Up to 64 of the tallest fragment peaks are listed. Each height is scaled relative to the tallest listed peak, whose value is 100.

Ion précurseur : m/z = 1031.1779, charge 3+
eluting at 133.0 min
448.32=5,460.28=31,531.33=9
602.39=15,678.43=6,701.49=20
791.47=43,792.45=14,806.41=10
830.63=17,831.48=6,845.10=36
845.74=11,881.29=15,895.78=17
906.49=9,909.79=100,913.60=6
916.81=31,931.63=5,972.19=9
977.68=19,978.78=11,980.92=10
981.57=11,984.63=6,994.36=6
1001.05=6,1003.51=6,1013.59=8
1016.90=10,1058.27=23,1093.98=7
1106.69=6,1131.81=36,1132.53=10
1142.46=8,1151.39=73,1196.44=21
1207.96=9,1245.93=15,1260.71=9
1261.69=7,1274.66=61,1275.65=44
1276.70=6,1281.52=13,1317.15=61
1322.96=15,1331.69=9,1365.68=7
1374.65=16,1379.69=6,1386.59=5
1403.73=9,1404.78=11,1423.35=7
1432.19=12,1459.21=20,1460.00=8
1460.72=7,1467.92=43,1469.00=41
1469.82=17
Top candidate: [TMT6plex]-DDAAVETAEEAK[TMT6plex]EPAEADITELC[Carbamidomethyl]R
Posterior probability: 0.99
Formula: C123[13C]8H213N31[15N]2O50S
Precursor error: +1.6 ppm
Intensity explained: 70%
Backbone bonds with an ion: 19 of 23
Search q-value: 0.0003
From protein: Biogenesis of lysosome-related organelles complex 1 subunit 2 (BLOC1S2, Q6QNY1)
Species: Homo sapiens
Measured neutral mass: 3090.512 Da
Stretches of unproven order: A8-E9, P14-A15, T20-E21, L22-C23
Assigned peaks: 448.32 y3, 460.28 b2, 531.33 b3, 602.39 b4, 678.43 y5, 701.49 b5, 791.47 y6, 792.45 y6 M+1, 830.63 b6, 831.48 b6 M+1, 845.10 b12^2, 881.29 y13^2, 906.49 y7, 909.79 b13^2, 913.60 b7-H2O, 916.81 y14^2 or y23^3, 931.63 b7, 972.19 y15-H2O^2, 977.68 y8, 978.78 y8 M+1, 980.92 y15^2, 1058.27 b16^2, 1106.69 y9, 1131.81 y18^2, 1151.39 b18^2, 1196.44 y19^2, 1207.96 b19^2, 1245.93 y20^2, 1260.71 b10, 1261.69 b10 M+1, 1274.66 y11, 1275.65 y11 M+1, 1281.52 y21^2, 1322.96 b21^2, 1331.69 b11, 1374.65 y23^2, 1403.73 y12, 1459.21 b23^2

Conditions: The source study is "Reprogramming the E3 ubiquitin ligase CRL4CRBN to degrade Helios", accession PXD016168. Sample organism: Homo sapiens. Digestion was done with trypsin. MS/MS on Orbitrap Fusion Lumos, fragmentation by CID. Expect fragment mass errors of up to 0.5 m/z.